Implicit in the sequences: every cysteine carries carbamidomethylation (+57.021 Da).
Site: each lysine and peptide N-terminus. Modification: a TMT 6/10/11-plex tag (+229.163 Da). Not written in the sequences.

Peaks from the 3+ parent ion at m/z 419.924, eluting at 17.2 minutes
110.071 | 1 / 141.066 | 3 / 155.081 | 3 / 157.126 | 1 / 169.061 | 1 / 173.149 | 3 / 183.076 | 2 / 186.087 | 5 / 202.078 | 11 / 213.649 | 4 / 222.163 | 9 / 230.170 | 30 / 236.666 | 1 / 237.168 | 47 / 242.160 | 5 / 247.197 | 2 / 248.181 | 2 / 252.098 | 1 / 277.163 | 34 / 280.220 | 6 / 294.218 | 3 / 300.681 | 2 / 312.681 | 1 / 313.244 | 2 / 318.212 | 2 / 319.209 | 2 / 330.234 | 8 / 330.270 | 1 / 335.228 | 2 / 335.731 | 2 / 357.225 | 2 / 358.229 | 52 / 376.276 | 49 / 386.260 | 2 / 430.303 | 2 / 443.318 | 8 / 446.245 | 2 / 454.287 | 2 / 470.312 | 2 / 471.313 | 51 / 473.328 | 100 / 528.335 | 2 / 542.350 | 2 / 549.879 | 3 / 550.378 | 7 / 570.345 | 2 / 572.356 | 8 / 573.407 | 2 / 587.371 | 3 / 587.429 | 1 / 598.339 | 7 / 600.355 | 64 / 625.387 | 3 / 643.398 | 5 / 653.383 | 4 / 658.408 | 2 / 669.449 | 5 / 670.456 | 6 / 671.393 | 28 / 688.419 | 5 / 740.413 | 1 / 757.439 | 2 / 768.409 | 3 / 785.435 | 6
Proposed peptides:
* QIEANPK - very high
Mods: only the fixed ones
Formula: C50[13C]8H98N12[15N]2O16
Monoisotopic mass: 1256.7494 Da
Cleavages seen: 6 of 6
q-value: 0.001
Neutral mass: 1256.750 Da
Order not fixed by the main ion series: none
Marked peaks:
ion	m/z
int. AN	186.087
whole tag	230.170
y_2 2+	237.168
a_1	330.234
b_1	358.229
y_1	376.276
a_2	443.318
b_2-NH3	454.287
b_2	471.313
y_2	473.328
y_3-NH3	570.345
a_3	572.356
y_3	587.371
b_3	600.355
a_4	643.398
b_4-H2O	653.383
y_4	658.408
b_4	671.393
a_5	757.439
b_5-NH3	768.409
b_5	785.435

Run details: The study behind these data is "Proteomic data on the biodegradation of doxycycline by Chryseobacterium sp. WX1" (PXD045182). In terms of species, the sample is from Chryseobacterium sp. P567. Enzymatic digestion was performed using trypsin. The fragmentation method was HCD, and the measurements were made on Orbitrap Exploris 480.